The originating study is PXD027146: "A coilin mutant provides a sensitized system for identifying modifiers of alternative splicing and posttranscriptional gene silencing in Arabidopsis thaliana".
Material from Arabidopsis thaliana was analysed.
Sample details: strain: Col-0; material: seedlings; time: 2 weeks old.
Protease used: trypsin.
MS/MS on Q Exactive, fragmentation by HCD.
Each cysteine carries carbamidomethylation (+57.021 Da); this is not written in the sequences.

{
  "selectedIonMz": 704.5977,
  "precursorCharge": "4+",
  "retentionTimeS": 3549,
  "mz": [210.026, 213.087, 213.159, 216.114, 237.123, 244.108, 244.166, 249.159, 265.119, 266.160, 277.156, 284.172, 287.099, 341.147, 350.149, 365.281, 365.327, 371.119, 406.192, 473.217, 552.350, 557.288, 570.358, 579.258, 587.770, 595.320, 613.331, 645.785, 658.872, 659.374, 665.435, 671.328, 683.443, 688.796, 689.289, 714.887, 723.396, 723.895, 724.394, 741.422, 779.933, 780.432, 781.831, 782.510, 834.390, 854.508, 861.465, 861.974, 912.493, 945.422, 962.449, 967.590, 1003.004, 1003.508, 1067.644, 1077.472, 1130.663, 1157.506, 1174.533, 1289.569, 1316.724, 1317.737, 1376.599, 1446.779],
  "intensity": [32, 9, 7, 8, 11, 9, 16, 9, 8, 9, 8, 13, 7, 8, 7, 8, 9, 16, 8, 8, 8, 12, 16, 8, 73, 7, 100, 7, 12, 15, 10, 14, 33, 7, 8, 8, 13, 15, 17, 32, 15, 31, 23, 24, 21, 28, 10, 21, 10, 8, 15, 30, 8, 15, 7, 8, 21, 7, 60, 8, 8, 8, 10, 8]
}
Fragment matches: y2 +HK 284.172, y4 +CI 557.288, y5 +N 671.328, y6 +Y 834.390, y7 +Q 962.449, y8 +D 1077.472, y9 +P 1174.533, y9++ 587.770, y10 +D 1289.569, y11 +S 1376.599, y11++ 688.796, y13++ +GE 781.831, b6 570.358, b7 +I 683.443, b8 +V 782.510, b11 +LDG 1067.644, y2-H2O 266.160, y7-NH3 945.422, y7-NH3++ 473.217, y9-NH3 1157.506, y9-NH3++ 579.258, b6-H2O 552.350, b7-H2O 665.435, internal PDQ 341.147
Assignment: GKTIGLIVLDGWGESDPDQYNCIHK
Chance of being right: 99%
Modified residues: only the fixed ones
Calculated mass: 2814.3647 Da
Error: -1.1 ppm
Backbone bonds with an ion: 14 of 24
Observed mass: 2814.362 Da
Order not shown by the fragments: G1-L6, L9-G11, G13-E14, C22-I23, H24-K25